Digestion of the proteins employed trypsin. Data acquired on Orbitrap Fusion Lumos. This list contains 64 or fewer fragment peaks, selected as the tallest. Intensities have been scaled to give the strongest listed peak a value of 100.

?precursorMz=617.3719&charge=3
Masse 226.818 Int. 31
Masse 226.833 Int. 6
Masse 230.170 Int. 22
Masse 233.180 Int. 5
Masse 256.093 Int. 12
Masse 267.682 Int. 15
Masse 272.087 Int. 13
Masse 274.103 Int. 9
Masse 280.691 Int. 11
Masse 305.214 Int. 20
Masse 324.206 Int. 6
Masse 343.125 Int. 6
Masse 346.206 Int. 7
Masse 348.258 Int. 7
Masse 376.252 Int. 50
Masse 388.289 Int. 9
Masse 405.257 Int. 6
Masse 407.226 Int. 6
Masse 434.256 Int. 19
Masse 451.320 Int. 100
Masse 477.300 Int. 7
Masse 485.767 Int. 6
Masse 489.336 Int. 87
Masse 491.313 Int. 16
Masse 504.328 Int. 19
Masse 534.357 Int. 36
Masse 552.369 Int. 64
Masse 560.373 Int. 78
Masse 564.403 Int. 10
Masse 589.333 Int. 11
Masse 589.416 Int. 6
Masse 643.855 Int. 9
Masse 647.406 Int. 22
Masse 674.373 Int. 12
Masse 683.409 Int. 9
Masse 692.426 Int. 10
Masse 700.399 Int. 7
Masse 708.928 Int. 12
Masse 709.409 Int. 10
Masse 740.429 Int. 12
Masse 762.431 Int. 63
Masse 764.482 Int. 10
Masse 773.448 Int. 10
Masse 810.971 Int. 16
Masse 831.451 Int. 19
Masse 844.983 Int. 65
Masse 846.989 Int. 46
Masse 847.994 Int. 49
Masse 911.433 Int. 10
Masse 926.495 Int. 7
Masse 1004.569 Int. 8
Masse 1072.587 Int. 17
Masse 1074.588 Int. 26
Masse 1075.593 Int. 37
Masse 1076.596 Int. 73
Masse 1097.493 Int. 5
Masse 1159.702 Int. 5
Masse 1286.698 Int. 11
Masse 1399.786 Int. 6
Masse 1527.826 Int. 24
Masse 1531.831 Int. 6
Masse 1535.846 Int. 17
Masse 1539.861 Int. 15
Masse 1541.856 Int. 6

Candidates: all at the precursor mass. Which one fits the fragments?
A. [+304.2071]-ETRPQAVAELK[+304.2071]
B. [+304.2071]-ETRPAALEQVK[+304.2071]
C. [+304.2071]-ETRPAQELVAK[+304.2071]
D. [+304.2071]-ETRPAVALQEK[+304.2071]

Chosen: A ([+304.2071]-ETRPQAVAELK[+304.2071]). How many b and y ions match? 11 for A, 7 for B, 7 for C and 7 for D.

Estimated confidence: high
Peak labels: 451.320 y1; 305.214 intact tag; 434.256 b1; 708.928 y10^2+; 674.373 b3-NH3; 1286.698 b9; 564.403 y2; 764.482 y4; 643.855 b9^2+; 346.206 b3^2+; 700.399 b10^2+; 1399.786 b10; 485.767 b6-NH3^2+; 1159.702 y8